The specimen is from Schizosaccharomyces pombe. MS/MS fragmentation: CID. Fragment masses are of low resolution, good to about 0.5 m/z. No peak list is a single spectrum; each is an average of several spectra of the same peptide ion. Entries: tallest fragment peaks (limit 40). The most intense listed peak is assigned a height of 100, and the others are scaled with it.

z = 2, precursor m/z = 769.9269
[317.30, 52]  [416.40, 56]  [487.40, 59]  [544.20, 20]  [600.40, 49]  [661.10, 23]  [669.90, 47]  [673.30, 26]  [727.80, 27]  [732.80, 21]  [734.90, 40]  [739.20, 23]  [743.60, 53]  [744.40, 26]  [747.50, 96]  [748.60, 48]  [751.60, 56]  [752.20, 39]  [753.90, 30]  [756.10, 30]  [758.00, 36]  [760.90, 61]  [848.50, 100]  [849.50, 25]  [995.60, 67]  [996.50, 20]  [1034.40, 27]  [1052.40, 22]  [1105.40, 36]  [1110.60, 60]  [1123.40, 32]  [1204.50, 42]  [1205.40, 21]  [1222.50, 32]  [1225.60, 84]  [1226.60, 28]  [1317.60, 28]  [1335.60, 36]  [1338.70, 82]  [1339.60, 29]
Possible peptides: {"VTLDDFTFLAVLGK": "99%"}
Mods: none
Protein match: Protein kinase C-like 1 (pck1, P36582)
Position in protein: 659-672
Organism: Schizosaccharomyces pombe
Order not fixed by the main ion series: V1-T2, G13-K14
Fragment ions: 848.50 y8, 747.50 y7, 1225.60 y11, 1338.70 y12, 995.60 y9, 760.90 parent-H2O++, 1110.60 y10, 487.40 y5, 416.40 y4, 317.30 y3, 600.40 y6, 748.60 y7 iso1, 669.90 y12++, 1335.60 b12, 1222.50 b11, 1123.40 b10, 1339.60 y12 iso1, 1226.60 y11 iso1, 1317.60 b12-H2O, 1034.40 b9-H2O, 673.30 b6-H2O, 849.50 y8 iso1, 661.10 y12-H2O++, 1052.40 b9, 544.20 b5, 996.50 y9 iso1